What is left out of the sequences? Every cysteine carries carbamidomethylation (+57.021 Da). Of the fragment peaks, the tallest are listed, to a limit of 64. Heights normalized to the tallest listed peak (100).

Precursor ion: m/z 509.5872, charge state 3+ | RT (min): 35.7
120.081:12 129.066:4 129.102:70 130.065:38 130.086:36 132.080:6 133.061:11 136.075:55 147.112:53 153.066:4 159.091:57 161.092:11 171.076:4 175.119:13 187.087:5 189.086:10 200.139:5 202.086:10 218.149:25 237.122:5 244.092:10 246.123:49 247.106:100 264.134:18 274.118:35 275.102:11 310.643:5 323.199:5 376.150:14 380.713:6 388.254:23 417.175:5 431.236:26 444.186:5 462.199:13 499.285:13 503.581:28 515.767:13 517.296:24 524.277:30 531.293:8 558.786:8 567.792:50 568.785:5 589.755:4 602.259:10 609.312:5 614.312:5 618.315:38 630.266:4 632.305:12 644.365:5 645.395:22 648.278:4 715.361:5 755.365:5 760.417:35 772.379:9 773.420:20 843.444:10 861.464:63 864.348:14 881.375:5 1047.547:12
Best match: QYTSWTDKEGLAK
Certainty: firm, 99%
Formula: C68H103N17O23; Precursor mass error: -1.0 ppm; Cleavages seen: 10 of 12
What each peak is: y1-H2O 129.102, y8 861.464, imm W 159.091, imm Y 136.075, y1 147.112, y10++ 567.792, y11++ 618.315, y1-NH3 130.086, b2-H2O 274.118, y7 760.417, y9++ 524.277, precursor-H2O+++ 503.581, y8++ 431.236, y2 218.149, y5 517.296, y4 388.254, y6 645.395, a2 264.134, b3-NH3 376.150, b7-H2O 864.348, y9-NH3++ 515.767, b4-H2O 462.199, y5-H2O 499.285, y9 1047.547, int TS-CO 161.092, b2-NH3 275.102, int TS 189.086, y10-H2O++ 558.786, y7++ 380.713, y2-H2O 200.139, y6++ 323.199, y11-H2O++ 609.312, b5-H2O 648.278, int TS-H2O 171.076, b10-H2O++ 589.755

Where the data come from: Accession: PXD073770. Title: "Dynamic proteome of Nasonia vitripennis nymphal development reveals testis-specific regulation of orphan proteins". This sample is of Nasonia vitripennis origin. The protein sample was treated with trypsin for digestion. The instrument was Q Exactive HF.